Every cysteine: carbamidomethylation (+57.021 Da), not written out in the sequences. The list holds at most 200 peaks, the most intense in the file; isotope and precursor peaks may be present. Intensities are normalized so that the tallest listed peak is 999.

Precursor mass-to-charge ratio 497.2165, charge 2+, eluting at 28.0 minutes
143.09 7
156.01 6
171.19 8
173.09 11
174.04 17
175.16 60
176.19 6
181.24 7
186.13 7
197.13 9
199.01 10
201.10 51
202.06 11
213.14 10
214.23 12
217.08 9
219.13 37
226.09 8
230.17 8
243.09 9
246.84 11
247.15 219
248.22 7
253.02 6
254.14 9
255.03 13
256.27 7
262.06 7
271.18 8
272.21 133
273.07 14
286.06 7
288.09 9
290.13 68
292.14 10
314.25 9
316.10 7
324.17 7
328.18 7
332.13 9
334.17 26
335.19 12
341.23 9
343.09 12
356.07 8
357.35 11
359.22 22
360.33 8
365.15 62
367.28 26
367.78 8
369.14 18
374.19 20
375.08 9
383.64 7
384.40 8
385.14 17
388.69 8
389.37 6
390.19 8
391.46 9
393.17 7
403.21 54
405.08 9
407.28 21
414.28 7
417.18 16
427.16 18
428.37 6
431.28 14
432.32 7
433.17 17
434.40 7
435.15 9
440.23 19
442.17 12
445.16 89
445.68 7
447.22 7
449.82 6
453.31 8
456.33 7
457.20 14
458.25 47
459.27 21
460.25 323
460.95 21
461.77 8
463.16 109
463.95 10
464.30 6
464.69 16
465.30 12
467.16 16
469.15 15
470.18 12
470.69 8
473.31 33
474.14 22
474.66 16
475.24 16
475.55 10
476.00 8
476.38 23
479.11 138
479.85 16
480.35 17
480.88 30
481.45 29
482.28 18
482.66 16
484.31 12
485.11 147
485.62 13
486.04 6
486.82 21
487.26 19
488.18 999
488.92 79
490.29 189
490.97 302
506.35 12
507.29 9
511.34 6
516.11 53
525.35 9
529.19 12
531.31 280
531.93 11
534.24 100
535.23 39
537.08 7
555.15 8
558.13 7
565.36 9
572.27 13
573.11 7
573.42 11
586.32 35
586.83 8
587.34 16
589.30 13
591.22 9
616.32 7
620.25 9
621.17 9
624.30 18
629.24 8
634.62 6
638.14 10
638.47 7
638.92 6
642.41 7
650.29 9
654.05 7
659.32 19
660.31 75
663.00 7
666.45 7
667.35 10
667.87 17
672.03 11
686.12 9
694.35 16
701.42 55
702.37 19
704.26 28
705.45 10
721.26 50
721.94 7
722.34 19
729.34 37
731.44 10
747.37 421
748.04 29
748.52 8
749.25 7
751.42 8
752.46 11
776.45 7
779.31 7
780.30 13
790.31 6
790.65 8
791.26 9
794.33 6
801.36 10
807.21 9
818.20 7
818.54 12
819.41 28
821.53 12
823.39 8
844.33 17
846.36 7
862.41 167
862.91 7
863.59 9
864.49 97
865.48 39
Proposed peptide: MDSEAGLDR, 99%
Calculated monoisotopic mass: 992.4233 Da
Precursor mass error: -4.9 ppm
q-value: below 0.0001
Source protein: K Homology domain-containing protein (AB1Y20_014588, A0AB34IB10)
Order taken from the database: none
Peak annotations: 175.16 [y1] | 219.13 [a2] | 247.15 [b2] | 272.21 [y2-H2O] | 290.13 [y2] | 334.17 [b3] | 403.21 [y3] | 445.16 [b4-H2O] | 460.25 [y4] | 463.16 [b4] | 488.18 [parent-H2O^2+] | 516.11 [b5-H2O] | 531.31 [y5] | 534.24 [b5] | 535.23 [b5 13C] | 660.31 [y6] | 704.26 [b7] | 705.45 [b7 13C] | 729.34 [y7-H2O] | 747.37 [y7] | 819.41 [b8] | 862.41 [y8]

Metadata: Organism(s): Prymnesium parvum. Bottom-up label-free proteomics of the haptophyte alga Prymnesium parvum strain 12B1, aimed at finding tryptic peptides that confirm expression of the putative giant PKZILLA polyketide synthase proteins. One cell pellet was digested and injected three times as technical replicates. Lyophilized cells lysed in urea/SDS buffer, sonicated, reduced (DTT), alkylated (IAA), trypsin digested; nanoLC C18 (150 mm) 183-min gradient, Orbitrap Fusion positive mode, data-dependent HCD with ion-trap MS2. Conditions of this sample: strain: 12B1; material: lyophilized cell pellet; extract: tryptic peptides (urea/SDS lysate). Digestion protease: trypsin. Which instrument and fragmentation? Orbitrap Fusion and CID. Fragment tolerance: 0.5 m/z.